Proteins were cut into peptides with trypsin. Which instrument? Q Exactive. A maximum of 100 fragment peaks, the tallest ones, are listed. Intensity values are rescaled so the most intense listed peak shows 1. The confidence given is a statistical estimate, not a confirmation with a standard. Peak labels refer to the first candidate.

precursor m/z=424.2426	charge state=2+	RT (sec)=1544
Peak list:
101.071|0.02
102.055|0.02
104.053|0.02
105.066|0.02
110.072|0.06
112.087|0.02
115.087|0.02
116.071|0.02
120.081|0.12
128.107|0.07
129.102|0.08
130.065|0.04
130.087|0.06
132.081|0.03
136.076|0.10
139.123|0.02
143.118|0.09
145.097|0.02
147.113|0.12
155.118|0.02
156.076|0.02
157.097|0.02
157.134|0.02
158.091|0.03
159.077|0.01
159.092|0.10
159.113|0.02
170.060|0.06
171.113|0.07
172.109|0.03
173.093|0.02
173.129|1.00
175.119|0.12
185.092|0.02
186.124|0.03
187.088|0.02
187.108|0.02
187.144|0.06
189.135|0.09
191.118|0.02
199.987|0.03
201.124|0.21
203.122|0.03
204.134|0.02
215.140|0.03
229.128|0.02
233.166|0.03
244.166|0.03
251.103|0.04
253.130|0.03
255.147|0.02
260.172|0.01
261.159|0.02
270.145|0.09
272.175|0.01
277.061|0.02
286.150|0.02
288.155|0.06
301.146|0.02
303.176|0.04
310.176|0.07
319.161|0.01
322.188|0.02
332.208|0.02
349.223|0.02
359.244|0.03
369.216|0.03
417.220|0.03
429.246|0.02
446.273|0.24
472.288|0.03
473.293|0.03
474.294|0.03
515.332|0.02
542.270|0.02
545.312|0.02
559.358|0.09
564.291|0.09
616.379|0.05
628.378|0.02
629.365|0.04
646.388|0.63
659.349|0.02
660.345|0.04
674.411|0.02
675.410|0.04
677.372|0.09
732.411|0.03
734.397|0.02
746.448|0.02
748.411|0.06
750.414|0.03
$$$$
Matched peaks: {"175.119": "y(1)", "303.176": "y(2)", "417.220": "y(3)", "564.291": "y(4)", "677.372": "y(5)", "748.411": "y(6)", "171.113": "b(2)", "545.312": "b(5)", "158.091": "y(1)-NH3", "286.150": "y(2)-NH3", "660.345": "y(5)-NH3", "143.118": "a(2)", "101.071": "imm. Q", "112.087": "imm. R-NH3", "120.081": "imm. F"}
Peptide: VALFNQR (95%)
Modifications: none | Share of listed intensity explained: 16% | Bonds covered: 6 of 6 | Peptide ends: one end was not made by the enzyme | Order not fixed by the main ion series: none